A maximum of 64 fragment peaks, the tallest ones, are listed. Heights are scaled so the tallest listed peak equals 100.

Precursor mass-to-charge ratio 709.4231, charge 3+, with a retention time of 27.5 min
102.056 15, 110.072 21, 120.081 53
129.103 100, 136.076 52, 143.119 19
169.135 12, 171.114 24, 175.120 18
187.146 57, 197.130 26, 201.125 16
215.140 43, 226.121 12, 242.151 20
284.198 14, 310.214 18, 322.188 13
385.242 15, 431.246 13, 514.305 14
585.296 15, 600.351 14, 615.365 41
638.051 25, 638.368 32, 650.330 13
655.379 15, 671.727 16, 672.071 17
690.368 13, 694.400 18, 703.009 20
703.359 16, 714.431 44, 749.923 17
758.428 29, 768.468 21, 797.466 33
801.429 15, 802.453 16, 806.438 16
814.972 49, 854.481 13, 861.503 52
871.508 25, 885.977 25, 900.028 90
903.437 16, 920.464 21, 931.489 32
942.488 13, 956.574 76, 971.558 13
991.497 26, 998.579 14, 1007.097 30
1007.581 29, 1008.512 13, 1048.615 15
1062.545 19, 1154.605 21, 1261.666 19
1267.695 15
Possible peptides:
1) LTLGLIQSKLKESNLNNIK, 99%
Mods: none | Formula: C94H168N26O29 | Calculated monoisotopic mass: 2125.2471 Da | Explained intensity: 45% | Bond coverage: 9 of 18 | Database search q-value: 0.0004 | From protein: Ribonuclease J (rnj, A0A8S0W4M4) | Position in protein: 97-115 | Protein's organism: Acididesulfobacillus acetoxydans
Peak labels:
129.10 y1-H2O
900.03 y16²⁺
956.57 y17²⁺
187.15 a2
814.97 y14²⁺
215.14 b2
931.49 y8
1007.10 y18²⁺
758.43 y13²⁺
197.13 b2-H2O
871.51 y15²⁺
638.05 y17³⁺
694.40 y12²⁺
310.21 b3-H2O
749.92 y13-NH3²⁺
802.45 y7
671.73 y18³⁺
102.06 imm. E
385.24 b4
284.20 internal LGL
600.35 y16³⁺
998.58 y18-NH3²⁺
Probable co-eluting peptide: LGDKIQLVGDDLFVTNPKR/3 at m/z 710.07, with b2 171.11, y1 175.12, b6 655.38, y6 714.43, b7 768.47, y7 861.50, b11 1154.61, y11 1261.67, b12 1267.70

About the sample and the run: The specimen is from Acididesulfobacillus acetoxydans. Conditions of this sample: strain: DSM 29876; material: cells; medium: anoxic basal medium with glycerol and yeast extract; time: mid-exponential phase; treatment: sulfate as electron acceptor (20 mM sulfate). Cleavage enzyme: trypsin. Precursors were fragmented using HCD; instrument: Orbitrap Exploris 480.